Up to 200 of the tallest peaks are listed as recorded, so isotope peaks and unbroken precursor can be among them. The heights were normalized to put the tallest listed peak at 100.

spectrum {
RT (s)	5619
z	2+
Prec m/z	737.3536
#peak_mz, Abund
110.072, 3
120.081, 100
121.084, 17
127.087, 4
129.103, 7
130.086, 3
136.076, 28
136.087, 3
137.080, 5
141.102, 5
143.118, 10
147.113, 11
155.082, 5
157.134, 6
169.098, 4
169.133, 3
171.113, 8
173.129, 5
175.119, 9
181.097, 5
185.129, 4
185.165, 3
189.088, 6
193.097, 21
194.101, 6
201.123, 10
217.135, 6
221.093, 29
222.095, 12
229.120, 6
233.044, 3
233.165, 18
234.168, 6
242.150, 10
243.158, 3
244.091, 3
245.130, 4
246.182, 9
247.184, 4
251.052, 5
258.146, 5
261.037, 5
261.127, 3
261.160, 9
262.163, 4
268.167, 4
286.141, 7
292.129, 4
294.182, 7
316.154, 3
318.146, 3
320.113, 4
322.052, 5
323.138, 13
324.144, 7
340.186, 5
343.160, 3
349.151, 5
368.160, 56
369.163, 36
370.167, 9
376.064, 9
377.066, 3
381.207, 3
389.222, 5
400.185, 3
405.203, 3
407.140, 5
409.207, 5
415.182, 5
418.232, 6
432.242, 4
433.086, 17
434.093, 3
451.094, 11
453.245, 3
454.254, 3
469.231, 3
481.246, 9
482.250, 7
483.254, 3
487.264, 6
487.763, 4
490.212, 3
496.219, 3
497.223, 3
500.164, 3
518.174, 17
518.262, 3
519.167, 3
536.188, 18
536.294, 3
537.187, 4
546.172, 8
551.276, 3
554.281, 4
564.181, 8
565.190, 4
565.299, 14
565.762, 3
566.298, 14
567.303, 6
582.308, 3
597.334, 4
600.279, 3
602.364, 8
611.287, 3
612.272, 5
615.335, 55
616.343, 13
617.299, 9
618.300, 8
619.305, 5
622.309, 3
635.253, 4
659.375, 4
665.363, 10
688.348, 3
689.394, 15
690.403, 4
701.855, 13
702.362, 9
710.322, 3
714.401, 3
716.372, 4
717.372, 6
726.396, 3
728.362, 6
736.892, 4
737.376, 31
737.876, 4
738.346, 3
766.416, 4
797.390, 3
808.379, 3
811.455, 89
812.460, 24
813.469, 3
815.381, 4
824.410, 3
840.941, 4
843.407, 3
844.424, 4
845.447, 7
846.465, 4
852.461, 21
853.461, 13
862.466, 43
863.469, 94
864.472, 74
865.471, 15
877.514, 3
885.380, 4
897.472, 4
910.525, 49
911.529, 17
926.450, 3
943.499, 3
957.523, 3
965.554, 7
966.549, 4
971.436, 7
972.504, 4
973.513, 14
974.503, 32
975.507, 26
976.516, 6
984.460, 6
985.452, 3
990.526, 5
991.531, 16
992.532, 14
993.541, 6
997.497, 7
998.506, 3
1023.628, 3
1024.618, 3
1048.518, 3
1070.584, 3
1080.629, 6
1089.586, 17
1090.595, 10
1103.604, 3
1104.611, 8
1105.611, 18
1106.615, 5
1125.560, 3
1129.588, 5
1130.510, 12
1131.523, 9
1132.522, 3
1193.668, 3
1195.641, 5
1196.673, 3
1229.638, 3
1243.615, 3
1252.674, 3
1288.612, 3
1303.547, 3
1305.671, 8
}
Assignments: 147.113 -> y1; 615.335 -> y5; 714.401 -> y6; 811.455 -> y7; 910.525 -> y8; 1080.629 -> y10; 451.094 -> b4; 564.181 -> b5; 129.103 -> y1-H2O; 130.086 -> y1-NH3; 258.146 -> y2-H2O; 261.037 -> b2-H2O; 376.064 -> b3-H2O; 433.086 -> b4-H2O; 546.172 -> b5-H2O; 251.052 -> a2; 536.188 -> a5; 286.141 -> internal-DGI; 294.182 -> internal-PVP; 322.052 -> internal-C(+45.99)DG; 340.186 -> internal-PLE; 469.231 -> internal-PLEE; 377.066 -> b3-H2O M+1; 434.093 -> b4-H2O M+1; 537.187 -> a5 M+1; 616.343 -> y5 M+1; 812.460 -> y7 M+1; 813.469 -> y7 M+2; 911.529 -> y8 M+1
Candidate peptides:
1) EC(+45.99)DGIVPVPLEEK (confidence 0.99)
Theoretical neutral mass: 1472.6891 Da
Error: +2.4 ppm
Matched intensity: 21%
Cleavages seen: 7 of 12
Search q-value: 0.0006
Protein match: Small ribosomal subunit protein bS6m (Mrps6, F1M6D0)
Species: Rattus norvegicus
Observed mass: 1472.693 Da
Probable second peptide in the scan: GYFIQPTVFGDVK, 2+, precursor 735.89. Ions: 221.093 -> b2; 246.182 -> y2; 368.160 -> b3; 418.232 -> y4; 481.246 -> b4; 565.299 -> y5; 862.466 -> y8; 990.526 -> y9; 1103.604 -> y10

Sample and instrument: This one is from Rattus norvegicus. Sample conditions: strain: BXH6 recombinant inbred; material: liver; genotype: wild type. Proteolysis was carried out with trypsin. Instrument: Orbitrap Exploris 480; fragmentation: HCD.